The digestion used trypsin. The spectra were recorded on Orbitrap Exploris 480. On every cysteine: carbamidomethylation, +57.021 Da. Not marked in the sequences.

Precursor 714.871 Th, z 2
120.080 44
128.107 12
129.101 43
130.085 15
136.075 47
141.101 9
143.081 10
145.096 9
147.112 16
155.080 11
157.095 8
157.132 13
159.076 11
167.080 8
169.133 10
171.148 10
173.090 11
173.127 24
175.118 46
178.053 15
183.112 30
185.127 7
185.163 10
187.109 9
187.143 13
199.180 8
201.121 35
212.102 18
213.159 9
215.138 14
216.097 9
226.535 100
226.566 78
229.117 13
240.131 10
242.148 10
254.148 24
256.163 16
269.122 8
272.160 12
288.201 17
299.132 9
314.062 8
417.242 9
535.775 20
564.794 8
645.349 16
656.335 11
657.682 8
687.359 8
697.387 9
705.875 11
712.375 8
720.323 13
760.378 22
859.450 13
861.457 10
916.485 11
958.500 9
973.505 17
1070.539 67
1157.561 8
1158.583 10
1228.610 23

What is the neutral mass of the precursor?
(m/z − 1.00728) × 2 = 1427.727 Da.

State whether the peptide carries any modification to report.
No, nothing to report.

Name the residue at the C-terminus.
Arginine, R.

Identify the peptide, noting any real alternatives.
VTASPNVDLDELR (99%)

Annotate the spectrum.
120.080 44 n/a
128.107 12 n/a
129.101 43 n/a
130.085 15 n/a
136.075 47 n/a
141.101 9 n/a
143.081 10 n/a
145.096 9 n/a
147.112 16 n/a
155.080 11 n/a
157.095 8 n/a
157.132 13 n/a
159.076 11 n/a
167.080 8 n/a
169.133 10 n/a
171.148 10 n/a
173.090 11 n/a
173.127 24 a2
175.118 46 y1
178.053 15 n/a
183.112 30 b2-18
185.127 7 n/a
185.163 10 n/a
187.109 9 n/a
187.143 13 n/a
199.180 8 n/a
201.121 35 b2
212.102 18 n/a
213.159 9 n/a
215.138 14 n/a
216.097 9 n/a
226.535 100 n/a
226.566 78 n/a
229.117 13 n/a
240.131 10 n/a
242.148 10 n/a
254.148 24 b3-18
256.163 16 n/a
269.122 8 n/a
272.160 12 b3
288.201 17 y2
299.132 9 SPN internal
314.062 8 n/a
417.242 9 y3
535.775 20 y9^2
564.794 8 n/a
645.349 16 y5
656.335 11 y12-18^2
657.682 8 n/a
687.359 8 n/a
697.387 9 n/a
705.875 11 n/a
712.375 8 n/a
720.323 13 n/a
760.378 22 y6
859.450 13 y7
861.457 10 n/a
916.485 11 n/a
958.500 9 n/a
973.505 17 y8
1070.539 67 y9
1157.561 8 y10
1158.583 10 n/a
1228.610 23 y11

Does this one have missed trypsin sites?
No missed sites.

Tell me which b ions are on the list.
b2 and b3.

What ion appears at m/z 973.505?
The peak at m/z 973.505 comes from y8, that is, the last 8 residues (NVDLDELR), charge 1+.